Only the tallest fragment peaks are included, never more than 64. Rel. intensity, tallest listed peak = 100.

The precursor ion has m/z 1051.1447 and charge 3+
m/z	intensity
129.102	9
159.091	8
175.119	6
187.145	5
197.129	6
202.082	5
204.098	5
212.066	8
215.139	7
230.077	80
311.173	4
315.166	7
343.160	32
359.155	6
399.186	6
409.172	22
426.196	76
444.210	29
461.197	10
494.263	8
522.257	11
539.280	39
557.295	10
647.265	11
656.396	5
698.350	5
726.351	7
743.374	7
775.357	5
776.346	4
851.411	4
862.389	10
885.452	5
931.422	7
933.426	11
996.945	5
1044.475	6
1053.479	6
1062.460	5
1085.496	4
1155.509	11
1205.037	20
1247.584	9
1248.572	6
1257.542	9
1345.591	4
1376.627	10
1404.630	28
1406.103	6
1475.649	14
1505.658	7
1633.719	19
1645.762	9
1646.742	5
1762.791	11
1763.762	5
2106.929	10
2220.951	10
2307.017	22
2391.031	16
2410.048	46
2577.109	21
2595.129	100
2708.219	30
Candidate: DNLTLWTSDLTEEGAEEGKEASKGEAGEGQ (confidence 0.99)
Modified residues: none
Calculated mass: 3150.4113 Da
Precursor mass error: +0.3 ppm
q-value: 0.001
Organism: Brachypodium distachyon
Stretches of unproven order: D1-N2, T7-S8, T11-E12, G14-A15, G18-K19, G24-E25, A26-E28, G29-Q30
Peak assignments: 2595.129 [y25]; 230.077 [b2]; 426.196 [b4-H2O]; 539.280 [b5-H2O]; 343.160 [b3]; 2708.219 [y26]; 444.210 [b4]; 2577.109 [y25-H2O]; 1205.037 [y24 2+]; 1633.719 [y17]; 2391.031 [y24-H2O]; 647.265 [y7]; 933.426 [y10]; 1762.791 [y18]; 461.197 [y5]; 862.389 [y9]; 2220.951 [y22]; 557.295 [b5]; 1376.627 [y14]; 1247.584 [y13]; 212.066 [b2-H2O]; 159.091 [Imm-W]; 743.374 [b6]; 315.166 [a3]; 726.351 [b6-NH3]; 215.139 [int(LT)]; 1505.658 [y15]; 1053.479 [y21 2+]; 1044.475 [y11-H2O]; 197.129 [int(LT-H2O)]; 1646.742 [b15]; 996.945 [y20 2+]; 775.357 [y8]; 204.098 [y2]; 1062.460 [y11]; 202.082 [a2]; 187.145 [int(LT-CO)]; 1345.591 [y26-H2O 2+]

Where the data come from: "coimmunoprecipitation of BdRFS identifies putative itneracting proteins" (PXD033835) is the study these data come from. organism=Brachypodium distachyon. Experimental condition: material: leaf; health: healthy; extract: co-immunoprecipitation eluate, in-gel trypsin digest. Digestion protease: trypsin. Data were collected on Q Exactive HF. Fragment peaks have been charge-reduced to 1+ wherever their charge could be determined.